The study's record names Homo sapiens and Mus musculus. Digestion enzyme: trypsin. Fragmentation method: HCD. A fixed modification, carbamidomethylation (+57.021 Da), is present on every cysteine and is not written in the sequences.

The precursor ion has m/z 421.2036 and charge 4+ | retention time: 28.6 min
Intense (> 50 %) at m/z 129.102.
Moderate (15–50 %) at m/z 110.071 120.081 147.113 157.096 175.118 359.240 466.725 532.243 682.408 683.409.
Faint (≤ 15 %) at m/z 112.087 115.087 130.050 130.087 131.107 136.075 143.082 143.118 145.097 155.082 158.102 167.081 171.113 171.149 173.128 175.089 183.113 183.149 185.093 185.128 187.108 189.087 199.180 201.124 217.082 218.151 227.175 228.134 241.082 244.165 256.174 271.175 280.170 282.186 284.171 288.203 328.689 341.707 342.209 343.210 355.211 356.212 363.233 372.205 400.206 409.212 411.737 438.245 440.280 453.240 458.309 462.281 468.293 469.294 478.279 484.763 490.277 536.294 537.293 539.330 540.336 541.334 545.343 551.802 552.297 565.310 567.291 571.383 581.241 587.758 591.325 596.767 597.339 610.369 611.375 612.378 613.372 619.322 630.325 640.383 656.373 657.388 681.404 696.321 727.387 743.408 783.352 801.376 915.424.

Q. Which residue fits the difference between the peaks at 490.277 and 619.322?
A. Taking the difference yields 129.045, in agreement with glutamate (E), residue mass 129.043.

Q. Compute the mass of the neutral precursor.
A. In daltons, 1680.785, from (m/z − 1.00728) × 4.

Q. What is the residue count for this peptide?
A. Length: 13 residues.

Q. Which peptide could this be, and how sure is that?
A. RVSFEMDEEERVR, 0.99

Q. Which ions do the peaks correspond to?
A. 175.118 = y1, 280.170 = y4++, 409.212 = y6++, 466.725 = y7++, 532.243 = y8++, 596.767 = y9++, 256.174 = b2, 343.210 = b3, 490.277 = b4, 619.322 = b5, 400.206 = y6-H2O++, 915.424 = y7-NH3, 587.758 = y9-H2O++, 120.081 = b2-NH3++, 462.281 = a4, 591.325 = a5, 112.087 = immonium R-NH3

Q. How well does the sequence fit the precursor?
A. Theory gives m/z 421.2045; the error is then -2.2 ppm.

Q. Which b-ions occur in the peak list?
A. b2, b3, b4 and b5.

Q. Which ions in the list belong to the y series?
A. y1, y4, y6, y7, y8 and y9.